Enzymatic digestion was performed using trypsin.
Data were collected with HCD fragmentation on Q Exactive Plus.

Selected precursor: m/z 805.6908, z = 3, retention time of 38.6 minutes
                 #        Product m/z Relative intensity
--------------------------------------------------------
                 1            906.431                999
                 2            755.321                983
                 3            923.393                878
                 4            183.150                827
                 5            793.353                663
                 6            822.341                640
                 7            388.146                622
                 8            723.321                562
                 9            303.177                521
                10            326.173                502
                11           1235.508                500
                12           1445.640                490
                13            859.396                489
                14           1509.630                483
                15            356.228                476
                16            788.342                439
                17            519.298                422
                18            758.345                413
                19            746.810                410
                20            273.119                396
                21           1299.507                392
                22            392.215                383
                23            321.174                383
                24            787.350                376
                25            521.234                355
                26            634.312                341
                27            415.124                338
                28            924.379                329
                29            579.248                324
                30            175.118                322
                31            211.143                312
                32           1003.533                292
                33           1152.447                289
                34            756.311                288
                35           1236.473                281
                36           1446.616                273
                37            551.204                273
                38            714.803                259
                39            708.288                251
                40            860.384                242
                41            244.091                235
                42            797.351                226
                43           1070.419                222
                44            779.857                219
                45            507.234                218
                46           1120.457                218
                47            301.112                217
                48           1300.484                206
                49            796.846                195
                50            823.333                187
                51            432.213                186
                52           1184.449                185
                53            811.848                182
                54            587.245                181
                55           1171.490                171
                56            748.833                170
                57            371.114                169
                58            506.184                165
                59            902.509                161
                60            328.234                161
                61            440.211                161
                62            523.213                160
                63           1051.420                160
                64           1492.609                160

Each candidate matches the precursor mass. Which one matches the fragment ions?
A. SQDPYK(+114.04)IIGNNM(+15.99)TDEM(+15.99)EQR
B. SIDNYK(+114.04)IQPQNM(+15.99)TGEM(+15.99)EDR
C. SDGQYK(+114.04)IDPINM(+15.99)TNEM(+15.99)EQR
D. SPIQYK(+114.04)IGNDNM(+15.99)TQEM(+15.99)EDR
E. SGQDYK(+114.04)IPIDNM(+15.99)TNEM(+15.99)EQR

E
The counts of b and y ions that match are 8 for A, 1 for B, 17 for C, 4 for D and 19 for E.

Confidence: firm
Peak assignments:
175.118 y1
303.177 y2
432.213 y3
579.248 y4
708.288 y5
822.341 y6
923.393 y7
1070.419 y8
1184.449 y9
1299.507 y10
1509.630 y12
755.321 y12 2+
811.848 y13 2+
273.119 b3
388.146 b4
551.204 b5
793.353 b6
906.431 b7
797.351 b13 2+
758.345 y6-CH4SO
1492.609 y12-NH3
723.321 y12-CH4SO 2+
746.810 y12-NH3 2+
779.857 y13-CH4SO 2+
371.114 b4-NH3
523.213 a5
183.150 int IP-CO
211.143 int IP
244.091 int QD
301.112 int GQD
326.173 int PID
328.234 int K(+114.04)I-CO
356.228 int K(+114.04)I
440.211 int PIDN
521.234 int DYK(+114.04)
587.245 int PIDNM(+15.99)